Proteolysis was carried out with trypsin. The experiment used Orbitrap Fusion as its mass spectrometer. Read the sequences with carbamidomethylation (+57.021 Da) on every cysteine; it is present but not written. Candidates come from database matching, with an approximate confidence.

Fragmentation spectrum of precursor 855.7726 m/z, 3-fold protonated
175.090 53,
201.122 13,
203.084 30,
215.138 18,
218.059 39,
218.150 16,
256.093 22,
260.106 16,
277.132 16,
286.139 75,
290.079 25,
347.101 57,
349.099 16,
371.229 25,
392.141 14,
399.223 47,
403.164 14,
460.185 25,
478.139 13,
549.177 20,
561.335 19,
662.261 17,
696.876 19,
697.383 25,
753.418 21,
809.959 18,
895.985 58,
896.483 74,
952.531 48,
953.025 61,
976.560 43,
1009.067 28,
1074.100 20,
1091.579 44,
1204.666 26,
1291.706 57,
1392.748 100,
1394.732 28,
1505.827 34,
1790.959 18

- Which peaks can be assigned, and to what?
  218.150: y2
561.335: y5
976.560: y9
1091.579: y10
1204.666: y11
1291.706: y12
1392.748: y13
696.876: y13++
1505.827: y14
753.418: y14++
809.959: y15++
1790.959: y17
895.985: y17++
952.531: y18++
1009.067: y19++
203.084: b2
260.106: b3
549.177: b5
662.261: b6
201.122: y2-NH3
175.090: a2
215.138: internal-IT
218.059: internal-GC
286.139: internal-IGD
290.079: internal-CE
347.101: internal-GCE
349.099: internal-MGC
399.223: internal-IIGD
403.164: internal-CEI
460.185: internal-GCEI
478.139: internal-MGCE
697.383: y13++ M+1
896.483: y17++ M+1
953.025: y18++ M+1

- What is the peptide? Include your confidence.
    AMGCEIIGDIITSLDTSARPFVAK (confident)

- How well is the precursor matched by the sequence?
  Using the theoretical m/z of 855.7732, one obtains an error of -0.7 ppm.

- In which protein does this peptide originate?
  Thioredoxin reductase (trxB, Q5LUZ9, Ruegeria pomeroyi), residues 74 to 97.

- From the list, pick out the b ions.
  b2, b3, b5 and b6.